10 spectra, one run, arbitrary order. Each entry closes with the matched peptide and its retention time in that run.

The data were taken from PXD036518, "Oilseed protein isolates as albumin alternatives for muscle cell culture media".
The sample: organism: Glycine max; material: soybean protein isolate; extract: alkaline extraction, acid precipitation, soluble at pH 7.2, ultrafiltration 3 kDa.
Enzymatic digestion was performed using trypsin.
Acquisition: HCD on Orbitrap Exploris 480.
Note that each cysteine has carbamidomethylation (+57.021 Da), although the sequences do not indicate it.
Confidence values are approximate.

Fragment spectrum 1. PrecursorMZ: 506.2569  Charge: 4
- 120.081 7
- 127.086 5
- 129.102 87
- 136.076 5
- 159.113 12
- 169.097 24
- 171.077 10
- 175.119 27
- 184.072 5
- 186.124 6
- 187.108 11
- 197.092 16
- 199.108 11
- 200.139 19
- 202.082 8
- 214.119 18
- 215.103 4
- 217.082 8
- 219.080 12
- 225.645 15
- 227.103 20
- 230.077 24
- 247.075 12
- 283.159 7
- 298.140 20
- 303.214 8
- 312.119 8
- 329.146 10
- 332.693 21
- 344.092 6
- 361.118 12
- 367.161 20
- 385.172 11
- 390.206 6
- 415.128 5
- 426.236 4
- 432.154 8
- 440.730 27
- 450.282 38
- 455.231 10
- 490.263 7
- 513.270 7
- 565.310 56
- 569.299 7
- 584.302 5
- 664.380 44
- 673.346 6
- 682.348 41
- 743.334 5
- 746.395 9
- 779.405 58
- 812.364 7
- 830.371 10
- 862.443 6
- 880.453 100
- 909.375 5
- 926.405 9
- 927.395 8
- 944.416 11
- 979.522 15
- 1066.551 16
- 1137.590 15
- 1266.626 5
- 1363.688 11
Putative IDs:
- VNDMAKPEASVTDVDFKR | fairly confident
Interpreted peaks:
175.119 y1 +R
303.214 y2 +K
450.282 y3 +F
225.645 y3²⁺
565.310 y4 +D
283.159 y4²⁺
664.380 y5 +V
332.693 y5²⁺
779.405 y6 +D
390.206 y6²⁺
880.453 y7 +T
440.730 y7²⁺
979.522 y8 +V
490.263 y8²⁺
1066.551 y9 +S
1137.590 y10 +A
569.299 y10²⁺
1266.626 y11 +E
1363.688 y12 +P
682.348 y12²⁺
455.231 y12³⁺
746.395 y13²⁺ +K
214.119 b2 +VN
329.146 b3 +D
862.443 y7-H2O
673.346 y12-H2O²⁺
197.092 b2-NH3
312.119 b3-NH3
186.124 a2
159.113 internal SV-CO
169.097 internal SV-H2O
187.108 internal SV
199.108 internal PE-CO
200.139 internal AK
202.082 internal ND-CO
215.103 internal DV
217.082 internal TD
219.080 internal DM-CO
227.103 internal PE
230.077 internal ND
247.075 internal DM
298.140 internal PEA
361.118 internal NDM
385.172 internal PEAS
426.236 internal AKPE
432.154 internal NDMA
120.081 imm F
Eluted at 38.6 min

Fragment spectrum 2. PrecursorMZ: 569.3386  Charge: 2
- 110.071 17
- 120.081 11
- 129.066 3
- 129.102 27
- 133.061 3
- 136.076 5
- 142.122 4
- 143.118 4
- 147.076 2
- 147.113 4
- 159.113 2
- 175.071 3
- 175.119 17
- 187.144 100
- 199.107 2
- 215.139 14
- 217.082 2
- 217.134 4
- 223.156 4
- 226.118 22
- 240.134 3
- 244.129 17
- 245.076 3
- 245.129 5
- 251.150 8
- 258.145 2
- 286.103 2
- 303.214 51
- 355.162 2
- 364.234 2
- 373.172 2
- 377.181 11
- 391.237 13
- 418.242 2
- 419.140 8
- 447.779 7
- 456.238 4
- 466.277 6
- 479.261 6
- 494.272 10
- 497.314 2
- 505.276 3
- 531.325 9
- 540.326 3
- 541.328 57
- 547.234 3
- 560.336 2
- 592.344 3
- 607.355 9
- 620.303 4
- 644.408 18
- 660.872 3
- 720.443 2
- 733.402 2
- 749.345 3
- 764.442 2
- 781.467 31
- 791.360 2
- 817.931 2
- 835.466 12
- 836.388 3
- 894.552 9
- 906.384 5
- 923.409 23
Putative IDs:
- GSVLHILDKR | confident
Interpreted peaks:
175.119 y1 +R
303.214 y2 +K
418.242 y3 +D
531.325 y4 +L
644.408 y5 +I
781.467 y6 +H
391.237 y6²⁺
894.552 y7 +L
447.779 y7²⁺
497.314 y8²⁺ +V
244.129 b3 +GSV
494.272 b5 +LH
607.355 b6 +I
720.443 b7 +L
835.466 b8 +D
764.442 y6-NH3
226.118 b3-H2O
466.277 a5
560.336 precursor-H2O²⁺
223.156 internal LH-CO
251.150 internal LH
364.234 internal LHI
479.261 internal HILD
110.071 imm H
Eluted at 35.8 min

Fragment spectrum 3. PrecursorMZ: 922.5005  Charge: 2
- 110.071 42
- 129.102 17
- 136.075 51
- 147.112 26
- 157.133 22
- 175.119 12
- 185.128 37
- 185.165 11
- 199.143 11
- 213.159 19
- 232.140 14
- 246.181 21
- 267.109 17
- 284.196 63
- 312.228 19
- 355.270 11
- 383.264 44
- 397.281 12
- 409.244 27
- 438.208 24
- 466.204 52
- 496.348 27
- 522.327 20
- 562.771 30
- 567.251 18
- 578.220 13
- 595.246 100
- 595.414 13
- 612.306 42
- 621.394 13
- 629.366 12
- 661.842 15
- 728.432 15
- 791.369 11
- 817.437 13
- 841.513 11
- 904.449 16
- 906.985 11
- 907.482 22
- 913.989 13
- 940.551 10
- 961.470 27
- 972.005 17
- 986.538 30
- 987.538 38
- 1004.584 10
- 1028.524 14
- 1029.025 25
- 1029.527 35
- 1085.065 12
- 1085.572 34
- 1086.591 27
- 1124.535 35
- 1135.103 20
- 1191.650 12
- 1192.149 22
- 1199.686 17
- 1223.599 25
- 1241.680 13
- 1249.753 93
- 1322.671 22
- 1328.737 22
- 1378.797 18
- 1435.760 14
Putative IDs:
- (ac)-ATNHEPVLGYVVLYVK | confident
Interpreted peaks:
147.112 y1 +K
246.181 y2 +V
409.244 y3 +Y
522.327 y4 +L
621.394 y5 +V
940.551 y8 +GYV
1249.753 y11 +PVL
1378.797 y12 +E
466.204 b4
595.246 b5 +E
791.369 b7 +PV
904.449 b8 +L
961.470 b9 +G
1124.535 b10 +Y
562.771 b10²⁺
1223.599 b11 +V
612.306 b11²⁺
1322.671 b12 +V
661.842 b12²⁺
1435.760 b13 +L
129.102 y1-H2O
578.220 b5-NH3
438.208 a4
567.251 a5
913.989 precursor-NH3²⁺
185.165 internal VL-CO
199.143 internal VV
213.159 internal VL
267.109 internal HE
312.228 internal VVL
629.366 internal PVLGYV
110.071 imm H
136.075 imm Y
Eluted at 61.0 min

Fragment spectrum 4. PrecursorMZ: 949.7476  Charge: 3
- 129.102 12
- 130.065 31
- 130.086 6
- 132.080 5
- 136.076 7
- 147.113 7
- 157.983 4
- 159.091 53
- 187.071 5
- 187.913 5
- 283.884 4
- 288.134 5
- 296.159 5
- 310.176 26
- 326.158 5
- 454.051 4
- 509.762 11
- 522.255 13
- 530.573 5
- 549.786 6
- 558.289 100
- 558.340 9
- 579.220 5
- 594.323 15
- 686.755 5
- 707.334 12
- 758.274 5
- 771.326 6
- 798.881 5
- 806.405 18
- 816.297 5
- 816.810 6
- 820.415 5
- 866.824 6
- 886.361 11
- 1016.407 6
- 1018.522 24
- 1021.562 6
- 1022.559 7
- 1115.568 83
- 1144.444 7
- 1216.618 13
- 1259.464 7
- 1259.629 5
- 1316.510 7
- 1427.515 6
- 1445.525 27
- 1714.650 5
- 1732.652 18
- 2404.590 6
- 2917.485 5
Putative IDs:
- KPEDWDDEEDGEWTPPTIANPDYK | confident
Interpreted peaks:
147.113 y1 +K
310.176 y2 +Y
522.255 y4 +PD
707.334 y6 +AN
820.415 y7 +I
1018.522 y9 +PT
509.762 y9²⁺
1115.568 y10 +P
558.289 y10²⁺
1216.618 y11 +T
771.326 b6
886.361 b7 +D
1144.444 b9 +EE
1259.464 b10 +D
1316.510 b11 +G
1445.525 b12 +E
816.297 b13²⁺ +W
1732.652 b14 +T
866.824 b14²⁺
129.102 y1-H2O
130.086 y1-NH3
549.786 y10-NH3²⁺
1427.515 b12-H2O
1714.650 b14-H2O
187.071 internal GE
288.134 internal WT
296.159 internal TPP
594.323 internal PPTIAN
136.076 imm Y
159.091 imm W
Eluted at 52.0 min

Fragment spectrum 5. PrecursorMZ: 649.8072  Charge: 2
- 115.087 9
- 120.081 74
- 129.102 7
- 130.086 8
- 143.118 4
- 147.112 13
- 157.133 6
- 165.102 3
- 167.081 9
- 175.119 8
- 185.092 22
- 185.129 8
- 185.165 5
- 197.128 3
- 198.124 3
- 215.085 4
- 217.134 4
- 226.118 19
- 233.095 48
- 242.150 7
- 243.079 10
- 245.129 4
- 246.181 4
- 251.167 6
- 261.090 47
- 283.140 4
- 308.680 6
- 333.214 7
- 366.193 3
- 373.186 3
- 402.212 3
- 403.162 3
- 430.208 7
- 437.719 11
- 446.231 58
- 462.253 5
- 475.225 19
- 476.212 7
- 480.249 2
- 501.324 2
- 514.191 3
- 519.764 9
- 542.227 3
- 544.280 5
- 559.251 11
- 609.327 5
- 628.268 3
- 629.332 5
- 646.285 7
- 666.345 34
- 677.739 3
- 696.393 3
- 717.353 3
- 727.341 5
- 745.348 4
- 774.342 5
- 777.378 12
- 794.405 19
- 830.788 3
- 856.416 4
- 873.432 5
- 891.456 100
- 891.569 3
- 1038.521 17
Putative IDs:
- EMFPQGFESVK | confident
Interpreted peaks:
147.112 y1 +K
246.181 y2 +V
333.214 y3 +S
462.253 y4 +E
609.327 y5 +F
666.345 y6 +G
794.405 y7 +Q
891.456 y8 +P
446.231 y8²⁺
1038.521 y9 +F
519.764 y9²⁺
261.090 b2 +EM
129.102 y1-H2O
130.086 y1-NH3
777.378 y7-NH3
437.719 y8-NH3²⁺
243.079 b2-H2O
233.095 a2
198.124 internal PQ-CO
217.134 internal FP-CO
226.118 internal PQ
245.129 internal FP
283.140 internal PQG
373.186 internal FPQ
430.208 internal FPQG
559.251 internal PQGFE
646.285 internal PQGFES
120.081 imm F
Eluted at 49.1 min

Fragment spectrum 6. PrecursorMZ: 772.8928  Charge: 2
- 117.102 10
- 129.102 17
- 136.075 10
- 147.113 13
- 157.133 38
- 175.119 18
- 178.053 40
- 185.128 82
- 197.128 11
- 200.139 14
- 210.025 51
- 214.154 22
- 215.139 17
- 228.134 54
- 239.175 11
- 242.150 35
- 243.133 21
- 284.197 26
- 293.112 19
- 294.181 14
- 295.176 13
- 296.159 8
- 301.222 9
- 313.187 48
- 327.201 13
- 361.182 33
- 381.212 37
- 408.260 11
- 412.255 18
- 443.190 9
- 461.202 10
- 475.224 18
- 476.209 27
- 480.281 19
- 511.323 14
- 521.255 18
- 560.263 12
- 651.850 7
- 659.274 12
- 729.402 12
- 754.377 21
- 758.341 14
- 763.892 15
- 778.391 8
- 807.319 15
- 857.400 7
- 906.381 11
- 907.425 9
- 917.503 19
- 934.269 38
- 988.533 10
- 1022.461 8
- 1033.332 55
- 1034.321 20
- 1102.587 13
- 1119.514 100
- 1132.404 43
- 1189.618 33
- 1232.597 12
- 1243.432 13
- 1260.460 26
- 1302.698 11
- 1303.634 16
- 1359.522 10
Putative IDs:
- QLALPDESAVTGESK | confident
Interpreted peaks:
147.113 y1 +K
521.255 y5
778.391 y8 +SAV
1022.461 y10 +DE
1119.514 y11 +P
560.263 y11²⁺
1232.597 y12 +L
1303.634 y13 +A
242.150 b2 +QL
313.187 b3 +A
129.102 y1-H2O
295.176 b3-H2O
296.159 b3-NH3
408.260 b4-H2O
214.154 a2
763.892 precursor-H2O²⁺
Eluted at 46.5 min

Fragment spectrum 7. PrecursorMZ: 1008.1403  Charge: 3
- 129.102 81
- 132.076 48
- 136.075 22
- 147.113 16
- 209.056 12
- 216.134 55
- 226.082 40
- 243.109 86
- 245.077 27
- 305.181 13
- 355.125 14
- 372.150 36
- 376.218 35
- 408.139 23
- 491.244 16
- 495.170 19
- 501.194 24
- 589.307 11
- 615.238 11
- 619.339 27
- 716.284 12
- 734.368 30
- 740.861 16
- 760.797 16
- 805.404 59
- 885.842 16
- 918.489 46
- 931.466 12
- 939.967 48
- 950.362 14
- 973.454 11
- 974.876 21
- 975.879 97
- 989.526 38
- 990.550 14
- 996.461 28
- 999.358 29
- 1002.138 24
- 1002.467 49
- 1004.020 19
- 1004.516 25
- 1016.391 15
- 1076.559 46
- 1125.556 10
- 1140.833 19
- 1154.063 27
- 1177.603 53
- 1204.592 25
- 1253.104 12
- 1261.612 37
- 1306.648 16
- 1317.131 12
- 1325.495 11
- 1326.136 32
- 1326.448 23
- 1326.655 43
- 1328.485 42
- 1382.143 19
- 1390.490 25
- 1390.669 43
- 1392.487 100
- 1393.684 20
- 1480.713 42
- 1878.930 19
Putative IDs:
- NQEENTGNEKPSTISSETSALADKDASAK | confident
Interpreted peaks:
147.113 y1 +K
305.181 y3 +SA
376.218 y4 +A
491.244 y5 +D
619.339 y6 +K
734.368 y7 +D
805.404 y8 +A
918.489 y9 +L
989.526 y10 +A
1076.559 y11 +S
1177.603 y12 +T
589.307 y12²⁺
1306.648 y13 +E
1393.684 y14 +S
1480.713 y15 +S
740.861 y15²⁺
1878.930 y19
939.967 y19²⁺
1004.020 y20²⁺ +K
1125.556 y22²⁺ +NE
1154.063 y23²⁺ +G
1204.592 y24²⁺ +T
1261.612 y25²⁺ +N
1326.136 y26²⁺ +E
1390.669 y27²⁺ +E
243.109 b2 +NQ
372.150 b3 +E
501.194 b4 +E
615.238 b5 +N
716.284 b6 +T
1016.391 b9 +GNE
129.102 y1-H2O
1253.104 y25-NH3²⁺
1317.131 y26-H2O²⁺
1382.143 y27-NH3²⁺
226.082 b2-NH3
355.125 b3-NH3
999.358 b9-NH3
1002.138 precursor-H2O³⁺
1002.467 precursor-NH3³⁺
1004.516 y20²⁺ 13C
Eluted at 35.3 min

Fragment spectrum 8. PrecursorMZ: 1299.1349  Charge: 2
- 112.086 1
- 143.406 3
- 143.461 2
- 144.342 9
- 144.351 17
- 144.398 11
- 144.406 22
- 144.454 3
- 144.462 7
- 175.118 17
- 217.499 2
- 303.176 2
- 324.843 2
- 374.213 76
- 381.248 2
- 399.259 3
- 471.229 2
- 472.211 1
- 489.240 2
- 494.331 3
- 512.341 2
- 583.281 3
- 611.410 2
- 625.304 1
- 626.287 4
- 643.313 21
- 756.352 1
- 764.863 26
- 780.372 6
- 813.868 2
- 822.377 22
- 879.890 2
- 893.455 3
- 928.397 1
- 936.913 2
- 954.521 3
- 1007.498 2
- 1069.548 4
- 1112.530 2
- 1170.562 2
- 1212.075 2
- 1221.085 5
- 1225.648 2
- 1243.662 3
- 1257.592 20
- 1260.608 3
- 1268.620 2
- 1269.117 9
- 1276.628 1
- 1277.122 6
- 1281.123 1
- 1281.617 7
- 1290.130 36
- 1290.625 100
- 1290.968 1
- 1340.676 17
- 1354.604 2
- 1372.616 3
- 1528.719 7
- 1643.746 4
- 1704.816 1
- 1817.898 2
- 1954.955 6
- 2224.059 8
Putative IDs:
- AILTLVNNDDRDSYNLHPGDAQR | confident
Interpreted peaks:
175.118 y1 +R
303.176 y2 +Q
374.213 y3 +A
489.240 y4 +D
643.313 y6 +PG
780.372 y7 +H
893.455 y8 +L
1007.498 y9 +N
1170.562 y10 +Y
1257.592 y11 +S
1372.616 y12 +D
1528.719 y13 +R
764.863 y13²⁺
1643.746 y14 +D
822.377 y14²⁺
879.890 y15²⁺ +D
936.913 y16²⁺ +N
399.259 b4
512.341 b5 +L
611.410 b6 +V
954.521 b9 +NND
1069.548 b10 +D
1225.648 b11 +R
1340.676 b12 +D
1704.816 b15 +SYN
1817.898 b16 +L
1954.955 b17 +H
2224.059 b20 +PGD
1112.530 b20²⁺
1212.075 b22²⁺ +AQ
471.229 y4-H2O
472.211 y4-NH3
625.304 y6-H2O
626.287 y6-NH3
1354.604 y12-H2O
756.352 y13-NH3²⁺
813.868 y14-NH3²⁺
928.397 y16-NH3²⁺
381.248 b4-H2O
494.331 b5-H2O
1290.130 precursor-H2O²⁺
1290.625 precursor-NH3²⁺
112.086 imm R-NH3
Eluted at 44.4 min

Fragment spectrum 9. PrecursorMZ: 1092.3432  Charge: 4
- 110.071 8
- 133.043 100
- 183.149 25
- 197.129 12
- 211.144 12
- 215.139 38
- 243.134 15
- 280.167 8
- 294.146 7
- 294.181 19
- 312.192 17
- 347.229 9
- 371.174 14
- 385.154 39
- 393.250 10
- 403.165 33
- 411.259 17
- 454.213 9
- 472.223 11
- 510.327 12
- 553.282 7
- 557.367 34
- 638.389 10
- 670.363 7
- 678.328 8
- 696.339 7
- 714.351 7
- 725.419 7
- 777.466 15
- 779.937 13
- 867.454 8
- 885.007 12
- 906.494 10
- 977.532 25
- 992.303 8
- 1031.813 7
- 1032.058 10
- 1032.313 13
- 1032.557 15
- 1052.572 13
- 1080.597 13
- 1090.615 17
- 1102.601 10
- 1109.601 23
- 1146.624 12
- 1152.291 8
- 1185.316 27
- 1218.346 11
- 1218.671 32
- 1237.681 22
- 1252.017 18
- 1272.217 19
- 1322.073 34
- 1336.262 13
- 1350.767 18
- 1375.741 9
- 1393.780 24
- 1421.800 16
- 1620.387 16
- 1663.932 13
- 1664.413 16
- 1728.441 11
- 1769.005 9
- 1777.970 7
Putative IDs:
- EICPLTVVQSPNELDKGIGLVFTSPLHALFIAEGYPLSIK | confident
Interpreted peaks:
347.229 y3 +SIK
557.367 y5 +PL
906.494 y8 +EGY
977.532 y9 +A
1090.615 y10 +I
1237.681 y11 +F
1350.767 y12 +L
1421.800 y13 +A
779.937 y14²⁺ +H
1769.005 y16 +PL
885.007 y16²⁺
1052.572 y19²⁺ +FTS
1272.217 y24²⁺
1336.262 y25²⁺ +K
1393.780 y26²⁺ +D
1620.387 y30²⁺
1080.597 y30³⁺
1109.601 y31³⁺ +S
1152.291 y32³⁺ +Q
1185.316 y33³⁺ +V
1218.346 y34³⁺ +V
1252.017 y35³⁺ +T
1322.073 y37³⁺ +PL
1031.813 y38⁴⁺ +C
243.134 b2 +EI
403.165 b3 +C
714.351 b6 +PLT
385.154 b3-H2O
696.339 b6-H2O
215.139 a2
183.149 internal PL-CO
211.144 internal PL
294.181 internal PLT-H2O
312.192 internal PLT
371.174 internal ICP
411.259 internal PLTV
472.223 internal CPLT
510.327 internal PLTVV
638.389 internal PLTVVQ
110.071 imm H
133.043 imm C(cam)
1032.058 y38⁴⁺ 13C
1032.313 y38⁴⁺ 13C2
1032.557 y38⁴⁺ 13C3
1218.671 y34³⁺ 13C
Eluted at 68.8 min

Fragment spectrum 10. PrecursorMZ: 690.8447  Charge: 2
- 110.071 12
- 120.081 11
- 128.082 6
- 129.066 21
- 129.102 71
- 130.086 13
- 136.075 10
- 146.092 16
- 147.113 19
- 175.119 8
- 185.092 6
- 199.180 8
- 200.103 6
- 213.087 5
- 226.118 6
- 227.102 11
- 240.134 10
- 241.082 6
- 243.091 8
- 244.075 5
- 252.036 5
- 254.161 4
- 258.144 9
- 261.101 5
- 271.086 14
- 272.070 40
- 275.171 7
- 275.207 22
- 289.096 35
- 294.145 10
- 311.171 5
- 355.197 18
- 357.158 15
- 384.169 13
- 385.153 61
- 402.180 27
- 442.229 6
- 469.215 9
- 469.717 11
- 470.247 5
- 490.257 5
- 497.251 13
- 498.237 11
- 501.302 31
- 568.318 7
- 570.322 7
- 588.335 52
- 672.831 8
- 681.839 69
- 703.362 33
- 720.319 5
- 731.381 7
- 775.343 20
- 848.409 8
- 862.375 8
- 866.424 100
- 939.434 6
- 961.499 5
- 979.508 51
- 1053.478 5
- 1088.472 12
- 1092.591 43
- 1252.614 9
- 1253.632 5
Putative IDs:
- QCLIYDSPEKK | confident
Interpreted peaks:
147.113 y1 +K
275.207 y2 +K
501.302 y4 +PE
588.335 y5 +S
703.362 y6 +D
866.424 y7 +Y
979.508 y8 +I
490.257 y8²⁺
1092.591 y9 +L
1252.614 y10 +C
289.096 b2 +QC
402.180 b3 +L
129.102 y1-H2O
130.086 y1-NH3
570.322 y5-H2O
848.409 y7-H2O
961.499 y8-H2O
271.086 b2-H2O
272.070 b2-NH3
384.169 b3-H2O
385.153 b3-NH3
497.251 b4-H2O
498.237 b4-NH3
775.343 b6-H2O
862.375 b7-H2O
1088.472 b9-H2O
261.101 a2
681.839 precursor-H2O²⁺
185.092 internal SP
227.102 internal PE
240.134 internal EK-H2O
258.144 internal EK
355.197 internal PEK
442.229 internal SPEK
136.075 imm Y
Eluted at 33.5 min